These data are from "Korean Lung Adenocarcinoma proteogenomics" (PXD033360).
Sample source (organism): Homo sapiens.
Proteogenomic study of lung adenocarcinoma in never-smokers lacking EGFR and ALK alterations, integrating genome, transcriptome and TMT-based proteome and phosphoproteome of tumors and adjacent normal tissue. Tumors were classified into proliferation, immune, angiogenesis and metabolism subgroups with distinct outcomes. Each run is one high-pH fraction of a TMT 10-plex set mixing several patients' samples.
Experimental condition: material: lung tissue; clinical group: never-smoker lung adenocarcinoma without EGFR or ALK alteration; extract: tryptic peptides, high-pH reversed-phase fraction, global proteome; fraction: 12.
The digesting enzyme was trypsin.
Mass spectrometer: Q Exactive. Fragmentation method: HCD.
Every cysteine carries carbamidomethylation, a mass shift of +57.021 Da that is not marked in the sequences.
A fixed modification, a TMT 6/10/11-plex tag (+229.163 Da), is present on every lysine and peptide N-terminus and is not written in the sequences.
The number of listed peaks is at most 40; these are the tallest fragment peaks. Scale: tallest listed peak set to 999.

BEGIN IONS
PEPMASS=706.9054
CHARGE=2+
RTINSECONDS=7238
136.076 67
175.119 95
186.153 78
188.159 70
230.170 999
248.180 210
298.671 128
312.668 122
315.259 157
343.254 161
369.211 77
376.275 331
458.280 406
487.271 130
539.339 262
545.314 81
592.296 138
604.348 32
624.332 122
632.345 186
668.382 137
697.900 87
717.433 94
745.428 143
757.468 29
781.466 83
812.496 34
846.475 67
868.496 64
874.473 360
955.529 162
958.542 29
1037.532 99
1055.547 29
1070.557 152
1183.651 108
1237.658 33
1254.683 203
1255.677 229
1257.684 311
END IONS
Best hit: LDSSLEYK
Chance of being right: 99%
Mods: only the fixed ones
Formula: C58[13C]8H107N11[15N]2O20
Matched intensity: 66%
Backbone bonds with an ion: 7 of 7
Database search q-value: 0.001
Protein match: T-complex protein 1 subunit gamma (CCT3, P49368)
Precursor neutral mass: 1411.796 Da
Termini: one end was not made by the enzyme
Order taken from the database: none
Ion assignments:
136.076	imm(Y)
230.170	tag ion
315.259	a1
343.254	b1
376.275	y1
458.280	b2
539.339	y2
545.314	b3
604.348	a4
632.345	b4
668.382	y3
697.900	prec-H2O++
717.433	a5
745.428	b5
781.466	y4
846.475	a6
868.496	y5
874.473	b6
955.529	y6
1037.532	b7
1070.557	y7